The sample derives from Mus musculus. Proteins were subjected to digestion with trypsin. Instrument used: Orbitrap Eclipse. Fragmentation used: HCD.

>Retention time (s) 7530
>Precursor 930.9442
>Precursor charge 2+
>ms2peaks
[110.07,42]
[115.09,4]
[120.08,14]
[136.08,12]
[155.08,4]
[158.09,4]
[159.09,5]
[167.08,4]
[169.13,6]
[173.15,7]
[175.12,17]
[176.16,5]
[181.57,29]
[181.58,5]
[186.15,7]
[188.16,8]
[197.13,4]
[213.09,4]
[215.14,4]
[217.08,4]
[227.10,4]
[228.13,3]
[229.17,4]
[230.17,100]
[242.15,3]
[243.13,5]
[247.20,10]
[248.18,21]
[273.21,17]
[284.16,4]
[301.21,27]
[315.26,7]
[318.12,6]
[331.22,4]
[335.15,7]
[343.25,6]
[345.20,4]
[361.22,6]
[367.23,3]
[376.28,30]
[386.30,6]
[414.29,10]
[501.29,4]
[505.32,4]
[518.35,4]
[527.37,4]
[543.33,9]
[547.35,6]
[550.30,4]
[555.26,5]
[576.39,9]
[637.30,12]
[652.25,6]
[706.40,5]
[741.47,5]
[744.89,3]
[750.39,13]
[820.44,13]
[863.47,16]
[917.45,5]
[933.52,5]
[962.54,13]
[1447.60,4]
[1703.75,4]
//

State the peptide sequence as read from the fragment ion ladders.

Taking the precursor at m/z 930.9442 with its charge of 2+, we get a neutral mass of 1859.874 Da.

y series, read from the C-terminus, starting from water plus a proton (19.018):
y1 175.12: +156.10 = R
y2 335.15: +160.03 = C(+57.02)
y ion 652.25: +317.10 = a gap consistent with M + W
y ion 1447.60: +795.35 = a gap that this step does not resolve
Delta mass, final y ion to intact peptide (MH+): 413.28 = a gap consistent with A + L/I, after taking off the terminal +229.16

Stepping through the b ions from the N-terminus, beginning from a proton (1.007):
b1 301.21: +300.20 = A with the terminal +229.16
b2 414.29: +113.08 = L/I
b3 543.33: +129.04 = E
b4 706.40: +163.07 = Y
b5 820.44: +114.04 = N
b6 933.52: +113.08 = L/I

Joining the ladders at b 933.52 and y 652.25: 276.12 = a gap consistent with E + F

Together the steps give [TMT6plex]-ALEYNL{276.12}{317.10}C[Carbamidomethyl]R, with each open stretch written as its mass. L is written for L/I.

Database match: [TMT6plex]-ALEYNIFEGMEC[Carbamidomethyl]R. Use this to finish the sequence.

The gap of 276.12 is FE, calculated 276.111.
The gap of 317.10 is GME, calculated 317.105.
Total: 1859.875 Da calculated, 1859.874 Da from the precursor.

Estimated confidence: very strong
Peak identities: 120.08 = F immonium, 136.08 = Y immonium, 158.09 = y1-NH3, 175.12 = y1, 230.17 = whole tag, 273.21 = a1, 301.21 = b1, 318.12 = y2-NH3, 335.15 = y2, 386.30 = a2, 414.29 = b2, 543.33 = b3, 652.25 = y5, 706.40 = b4, 820.44 = b5, 933.52 = b6, 1447.60 = y11